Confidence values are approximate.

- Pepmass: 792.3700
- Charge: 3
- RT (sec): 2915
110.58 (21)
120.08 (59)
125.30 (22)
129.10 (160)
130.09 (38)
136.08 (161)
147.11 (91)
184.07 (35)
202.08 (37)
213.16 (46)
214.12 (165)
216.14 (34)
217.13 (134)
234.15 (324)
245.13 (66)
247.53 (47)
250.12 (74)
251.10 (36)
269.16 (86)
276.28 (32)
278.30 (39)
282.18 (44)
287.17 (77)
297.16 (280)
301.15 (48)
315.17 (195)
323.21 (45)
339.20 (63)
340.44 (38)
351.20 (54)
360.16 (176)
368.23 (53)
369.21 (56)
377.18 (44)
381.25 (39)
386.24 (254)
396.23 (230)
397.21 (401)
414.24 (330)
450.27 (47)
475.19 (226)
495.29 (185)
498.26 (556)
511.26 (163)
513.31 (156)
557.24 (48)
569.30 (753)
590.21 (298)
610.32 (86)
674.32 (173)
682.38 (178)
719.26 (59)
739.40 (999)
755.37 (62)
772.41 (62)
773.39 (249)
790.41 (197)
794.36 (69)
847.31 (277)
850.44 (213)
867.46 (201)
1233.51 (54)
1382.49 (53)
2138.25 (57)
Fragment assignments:
imm F: 120.08
y1-H2O: 129.10
y1-NH3: 130.09
imm Y: 136.08
y1: 147.11
b3-H2O: 184.07
b3: 202.08
internal-LV: 213.16
internal-VN: 214.12
y2-H2O: 216.14
internal-PF-CO: 217.13
y2: 234.15
internal-PF: 245.13
internal-YS: 251.10
a4: 287.17
b4-H2O: 297.16
b4: 315.17
internal-PFD: 360.16
internal-VNY: 377.18
a5: 386.24
b5-H2O: 396.23
y3: 397.21
b5: 414.24
internal-PFDD: 475.19
b6-H2O: 495.29
y4: 498.26
b6: 513.31
y5: 569.30
internal-PFDDD: 590.21
b7-NH3: 610.32
y6: 682.38
internal-PFDDDE: 719.26
y7: 739.40
b8-H2O: 772.41
b8-NH3: 773.39
b8: 790.41
y8-NH3: 850.44
y8: 867.46
Possible sequences: {"GGSLVVNYPFDDDEQGLATYSK": "90%"}
PTMs: none; Elemental formula: C105H155N25O38; Theoretical neutral mass: 2374.0965 Da; Matched intensity: 82%; Bond coverage: 13 of 21; Source protein: Carboxypeptidase D (CPD, O75976); Protein's organism: Homo sapiens; Residues whose order the peaks leave open: G1-S3, N7-Y8, P9-E14

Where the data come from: The biological source of the sample is Homo sapiens. Fragmentation type: HCD.